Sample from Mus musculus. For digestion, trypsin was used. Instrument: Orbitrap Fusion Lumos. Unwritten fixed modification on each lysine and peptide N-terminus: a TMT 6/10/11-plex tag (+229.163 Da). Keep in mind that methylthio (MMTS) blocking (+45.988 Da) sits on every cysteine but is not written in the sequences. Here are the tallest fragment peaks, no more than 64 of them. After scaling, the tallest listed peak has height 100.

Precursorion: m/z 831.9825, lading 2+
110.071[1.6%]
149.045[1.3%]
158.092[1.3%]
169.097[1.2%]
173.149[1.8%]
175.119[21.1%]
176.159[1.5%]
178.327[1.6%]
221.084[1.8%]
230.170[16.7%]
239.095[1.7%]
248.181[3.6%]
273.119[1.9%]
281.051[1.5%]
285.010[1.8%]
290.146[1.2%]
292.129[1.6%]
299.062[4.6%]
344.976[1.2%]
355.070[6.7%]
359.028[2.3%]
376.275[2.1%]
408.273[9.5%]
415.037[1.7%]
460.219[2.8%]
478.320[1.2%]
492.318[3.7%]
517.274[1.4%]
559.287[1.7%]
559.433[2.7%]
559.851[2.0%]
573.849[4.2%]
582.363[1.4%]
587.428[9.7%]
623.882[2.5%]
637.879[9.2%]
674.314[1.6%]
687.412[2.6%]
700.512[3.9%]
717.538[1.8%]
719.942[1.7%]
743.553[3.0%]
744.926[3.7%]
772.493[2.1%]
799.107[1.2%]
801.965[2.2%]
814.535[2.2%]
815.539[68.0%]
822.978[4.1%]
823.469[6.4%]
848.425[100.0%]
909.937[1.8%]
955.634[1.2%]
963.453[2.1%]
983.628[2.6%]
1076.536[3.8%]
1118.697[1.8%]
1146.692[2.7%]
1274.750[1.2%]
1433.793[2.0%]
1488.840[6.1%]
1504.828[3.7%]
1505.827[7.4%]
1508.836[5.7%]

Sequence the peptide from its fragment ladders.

Given a precursor m/z of 831.9825 and a charge of 2+, the neutral mass equals 1661.950 Da.

We read the y series from the C-terminus, starting from water plus a proton (19.018):
y1 175.119: +156.101 = R
y2 290.146: +115.027 = D
y4 517.274: +227.128 = a gap, perhaps A + R, or L/I + N, or Q + V
y ion 848.425: +331.151 = a stretch of undetermined residues
y ion 963.453: +115.028 = D
y ion 1076.536: +113.083 = L/I
Mass difference, last y ion to MH+: 586.42 = K(+229.16) with the terminal +229.16

With a proton (1.007) as the starting point, the b ladder from the N-terminus reads:
b1 587.428: +586.421 = K(+229.16) with the terminal +229.16
b2 700.512: +113.084 = L/I
b3 815.539: +115.027 = D
b5 983.628: +168.089 = a gap, perhaps A + P
b6 1146.692: +163.064 = Y
b7 1274.750: +128.058 = Q
b9 1488.840: +214.090 = a gap, perhaps D + V
From the final b ion to the full peptide (MH+, water subtracted): 156.11 = R

The complement of y 290.146 lies 99.07 from b 1274.750: V

So far the sequence reads KLD[168.089]YQVDR, with masses in place of the unread parts. L = Leu or Ile.

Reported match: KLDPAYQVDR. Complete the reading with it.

- PA: calculated 168.090, observed 168.089
Its calculated mass is 1661.951 Da, and the precursor gives 1661.950.

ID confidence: 99%
Explained peaks:
y7: 848.425
b3: 815.539
y1: 175.119
tag ion: 230.170
b1: 587.428
b7²⁺: 637.879
prec-NH3²⁺: 823.469
b9: 1488.840
b6²⁺: 573.849
prec-H2O²⁺: 822.978
b2: 700.512
y9: 1076.536
b5²⁺: 492.318
b9²⁺: 744.926
int. PAYQ: 460.219
b6: 1146.692
a1: 559.433
b8²⁺: 687.412
b5: 983.628
y8: 963.453
y2-NH3: 273.119
a6: 1118.697
int. PAYQV: 559.287
int. YQ: 292.129
int. PAYQVD: 674.314
y4: 517.274
y1-NH3: 158.092
a5: 955.634
y2: 290.146
int. PA: 169.097
b7: 1274.750